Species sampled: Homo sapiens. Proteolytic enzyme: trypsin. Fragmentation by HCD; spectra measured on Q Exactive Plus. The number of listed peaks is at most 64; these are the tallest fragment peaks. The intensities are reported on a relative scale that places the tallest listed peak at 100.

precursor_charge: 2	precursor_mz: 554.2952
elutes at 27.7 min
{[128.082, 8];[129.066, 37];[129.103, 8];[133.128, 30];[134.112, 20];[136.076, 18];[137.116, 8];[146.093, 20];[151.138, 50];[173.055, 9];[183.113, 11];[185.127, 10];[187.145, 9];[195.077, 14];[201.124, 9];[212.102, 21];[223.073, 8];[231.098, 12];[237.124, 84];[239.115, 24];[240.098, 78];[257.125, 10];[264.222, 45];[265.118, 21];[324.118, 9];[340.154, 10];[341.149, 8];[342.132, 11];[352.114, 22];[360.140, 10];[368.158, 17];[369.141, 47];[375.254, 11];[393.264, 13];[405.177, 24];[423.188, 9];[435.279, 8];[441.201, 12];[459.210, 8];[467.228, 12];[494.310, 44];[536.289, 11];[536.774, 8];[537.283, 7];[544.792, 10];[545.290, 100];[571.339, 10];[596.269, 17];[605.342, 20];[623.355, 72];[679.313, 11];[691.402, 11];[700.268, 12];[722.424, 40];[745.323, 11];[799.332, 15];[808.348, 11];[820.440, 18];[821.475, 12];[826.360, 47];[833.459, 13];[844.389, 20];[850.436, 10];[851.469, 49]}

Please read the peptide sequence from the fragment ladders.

Neutral mass 1106.576 Da (precursor m/z 554.2952, 2+).

The y series is read from the C-terminus and starts from water plus a proton (19.018):
y1 151.138: +132.120 = K(+4.03)
y2 264.222: +113.084 = L/I
y3 393.264: +129.042 = E
y4 494.310: +101.046 = T
y5 623.355: +129.045 = E
y6 722.424: +99.069 = V
y7 851.469: +129.045 = E
Last y ion to whole peptide (MH+): 256.11 = a gap consistent with Q + Q

So far the sequence reads [gap 256.11]EVETELK[+4.0251], with masses in place of the unread parts. L = Leu or Ile.

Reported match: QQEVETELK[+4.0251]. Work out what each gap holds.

256.11 Da is QQ, whose residues add up to 256.117.
Whole peptide: calculated 1106.576 Da, measured 1106.576.

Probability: 99%
Peak identities:
mz,ion
133.128,y1-H2O
134.112,y1-NH3
151.138,y1
231.098,ET internal
239.115,b2-H2O
240.098,b2-NH3
257.125,b2
264.222,y2
342.132,ETE-H2O internal
360.140,ETE internal
368.158,b3-H2O
369.141,b3-NH3
375.254,y3-H2O
393.264,y3
459.210,EVET internal
467.228,b4-H2O
494.310,y4
545.290,prec-H2O(2+)
596.269,b5-H2O
605.342,y5-H2O
623.355,y5
722.424,y6
826.360,b7-H2O
833.459,y7-H2O
851.469,y7